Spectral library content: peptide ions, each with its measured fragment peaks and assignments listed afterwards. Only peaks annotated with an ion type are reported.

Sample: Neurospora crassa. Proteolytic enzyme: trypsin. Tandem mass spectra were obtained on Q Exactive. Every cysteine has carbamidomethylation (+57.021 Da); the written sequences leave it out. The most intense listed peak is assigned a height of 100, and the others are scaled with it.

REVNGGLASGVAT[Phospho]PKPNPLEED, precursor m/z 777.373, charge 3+
102.056 16 imm. E
134.045 63 y1
183.150 22 internal-PL-CO
211.144 18 internal-PL
212.103 23 internal-PN
226.156 24 internal-PK
231.098 8 internal-EE-CO
241.082 28 internal-EE-H2O
245.077 100 y2-H2O
259.093 11 internal-EE
263.088 14 y2
309.156 6 internal-PNP
340.187 21 internal-PLE
374.121 9 y3-H2O
399.217 6 b8++
422.240 7 internal-PNPL
437.253 13 internal-PKPN
462.239 7 b10-H2O++
551.285 8 internal-PNPLE
602.262 9 y5
613.309 17 b6
698.393 7 a7
710.389 10 b15-H3PO4++
726.396 19 b7
797.428 15 b8
815.939 21 b17-H3PO4++
816.442 24 b17-H3PO4++ isotope
856.426 7 b17-NH3++
864.927 52 b17++
884.462 8 b9
941.486 18 b10
1012.562 12 a11
1040.554 16 b11
1111.594 13 b12
1194.627 38 b13-H3PO4
Confidence in the match: 0.99